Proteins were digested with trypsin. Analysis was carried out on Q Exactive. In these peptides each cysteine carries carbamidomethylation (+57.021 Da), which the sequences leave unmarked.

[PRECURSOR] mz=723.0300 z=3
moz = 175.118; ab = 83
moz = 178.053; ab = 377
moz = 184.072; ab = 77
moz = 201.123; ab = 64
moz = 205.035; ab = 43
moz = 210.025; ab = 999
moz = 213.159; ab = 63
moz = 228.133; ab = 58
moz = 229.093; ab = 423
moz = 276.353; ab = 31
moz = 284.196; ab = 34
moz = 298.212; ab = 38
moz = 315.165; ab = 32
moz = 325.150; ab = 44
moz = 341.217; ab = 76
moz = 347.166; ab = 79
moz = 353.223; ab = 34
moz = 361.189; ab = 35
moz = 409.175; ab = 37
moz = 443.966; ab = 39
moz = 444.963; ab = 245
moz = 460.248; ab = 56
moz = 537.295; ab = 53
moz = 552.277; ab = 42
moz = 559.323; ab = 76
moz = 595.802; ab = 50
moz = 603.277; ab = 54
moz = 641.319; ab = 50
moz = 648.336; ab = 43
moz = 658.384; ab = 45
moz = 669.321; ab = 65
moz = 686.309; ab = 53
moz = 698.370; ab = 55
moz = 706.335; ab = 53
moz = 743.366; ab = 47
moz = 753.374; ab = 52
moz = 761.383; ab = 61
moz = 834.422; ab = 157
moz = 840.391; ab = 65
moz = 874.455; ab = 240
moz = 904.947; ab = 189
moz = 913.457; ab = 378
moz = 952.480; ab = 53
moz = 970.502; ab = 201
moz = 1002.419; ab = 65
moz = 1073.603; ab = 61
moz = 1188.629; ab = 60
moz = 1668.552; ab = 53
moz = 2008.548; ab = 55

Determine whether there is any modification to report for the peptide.
Modifications to report: none.

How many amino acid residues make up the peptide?
20 residues in total.

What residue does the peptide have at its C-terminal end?
Arginine, written R.

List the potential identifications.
{"NNLGTFQGFDAKDTVVIGDR": 0.99}

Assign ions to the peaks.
{"175.118": "y1+", "229.093": "b2+", "315.165": "DAK internal", "325.150": "b3-NH3+", "347.166": "y3+", "460.248": "y4+", "537.295": "y10++", "559.323": "y5+", "658.384": "y6+", "834.422": "y15++", "874.455": "y8+", "904.947": "y17-NH3++", "913.457": "y17++", "1073.603": "y10+", "1188.629": "y11+"}

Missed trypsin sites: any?
1, on the C-terminal side of K12.